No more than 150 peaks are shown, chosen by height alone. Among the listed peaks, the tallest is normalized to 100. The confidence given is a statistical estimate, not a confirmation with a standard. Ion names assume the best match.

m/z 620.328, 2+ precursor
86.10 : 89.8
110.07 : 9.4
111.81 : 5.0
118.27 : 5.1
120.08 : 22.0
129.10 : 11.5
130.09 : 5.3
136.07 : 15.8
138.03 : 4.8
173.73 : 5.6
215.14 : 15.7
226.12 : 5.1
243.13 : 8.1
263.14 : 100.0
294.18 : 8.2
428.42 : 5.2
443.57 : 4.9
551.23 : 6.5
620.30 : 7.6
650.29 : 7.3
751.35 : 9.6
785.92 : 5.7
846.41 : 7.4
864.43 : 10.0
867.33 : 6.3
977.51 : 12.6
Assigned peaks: 86.10 (immonium L/I), 110.07 (immonium H), 120.08 (immonium F), 215.14 (TI internal), 263.14 (y2), 551.23 (b5), 650.29 (b6), 751.35 (b7), 846.41 (b8-H2O), 864.43 (b8), 977.51 (b9)
Proposed sequence: NNANHVTILPF [almost certain, 99%]
Molecular formula: C56H86N16O16
Theoretical neutral mass: 1238.6408 Da
Explained intensity: 74%
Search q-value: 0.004
Species: Flavobacterium johnsoniae
Neutral mass: 1238.641 Da
Cleavage: one end was not made by the enzyme

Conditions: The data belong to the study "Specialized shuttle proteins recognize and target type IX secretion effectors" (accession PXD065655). Derived from Flavobacterium johnsoniae. Sample details: strain: CJ1827 (streptomycin-resistant derivative of ATCC 17061); material: cell lysate; medium: Casitone Yeast Extract (CYE); extract: anti-GFP co-immunoprecipitation after DSSO cross-linking. Digestion of the proteins employed trypsin. Mass spectrometer used: Q Exactive Plus. Charge deconvolution was applied to those fragments whose charge was readable.